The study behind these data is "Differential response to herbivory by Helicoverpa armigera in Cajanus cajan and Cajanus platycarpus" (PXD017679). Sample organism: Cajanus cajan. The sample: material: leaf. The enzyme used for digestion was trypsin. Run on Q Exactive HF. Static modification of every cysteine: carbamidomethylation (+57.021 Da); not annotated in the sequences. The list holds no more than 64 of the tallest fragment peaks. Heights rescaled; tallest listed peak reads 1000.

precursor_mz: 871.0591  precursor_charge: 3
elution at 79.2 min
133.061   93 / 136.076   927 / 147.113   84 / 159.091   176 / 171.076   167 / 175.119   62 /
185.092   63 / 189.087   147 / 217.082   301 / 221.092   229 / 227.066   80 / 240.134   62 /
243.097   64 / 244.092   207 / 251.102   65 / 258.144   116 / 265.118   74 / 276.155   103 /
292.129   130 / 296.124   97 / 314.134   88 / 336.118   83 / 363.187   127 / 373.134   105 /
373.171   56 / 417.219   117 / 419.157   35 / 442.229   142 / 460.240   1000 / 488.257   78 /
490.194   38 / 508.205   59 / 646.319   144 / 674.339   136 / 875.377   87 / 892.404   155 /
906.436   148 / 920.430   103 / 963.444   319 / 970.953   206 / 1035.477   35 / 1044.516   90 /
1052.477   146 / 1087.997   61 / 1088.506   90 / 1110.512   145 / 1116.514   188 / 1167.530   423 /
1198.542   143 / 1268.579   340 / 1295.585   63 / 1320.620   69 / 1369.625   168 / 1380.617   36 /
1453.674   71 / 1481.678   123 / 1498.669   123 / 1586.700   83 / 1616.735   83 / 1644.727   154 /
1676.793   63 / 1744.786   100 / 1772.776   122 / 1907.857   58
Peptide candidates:
1) TDYGAYTYENLEREPYWPSEK [0.99]
Modified residues: none | Monoisotopic mass: 2610.1551 Da | Error: +0.2 ppm | Matched intensity: 58% | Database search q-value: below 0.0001 | Precursor neutral mass: 2610.155 Da | Residues whose order the peaks leave open: T1-D2, E9-L11, E12-R13, P15-Y16
What each peak is: {"136.076": "Imm-Y", "147.113": "y(1)", "159.091": "Imm-W", "185.092": "internal PS", "189.087": "a(2)", "217.082": "b(2)", "221.092": "internal YG", "244.092": "internal EN", "258.144": "y(2)-H2O", "265.118": "internal YT", "276.155": "y(2)", "292.129": "internal YGA", "296.124": "internal PSE-H2O", "314.134": "internal PSE", "336.118": "internal DYG", "363.187": "y(3)", "419.157": "b(4)-H2O", "442.229": "y(4)-H2O", "460.240": "y(4)", "490.194": "b(5)-H2O", "508.205": "b(5)", "646.319": "y(5)", "906.436": "y(7)", "920.430": "y(14) 2+", "970.953": "y(15) 2+", "1035.477": "y(8)", "1052.477": "y(16) 2+", "1087.997": "y(17) 2+", "1088.506": "y(17) 2+ iso1", "1116.514": "y(18) 2+", "1320.620": "y(10)", "1676.793": "y(13)"}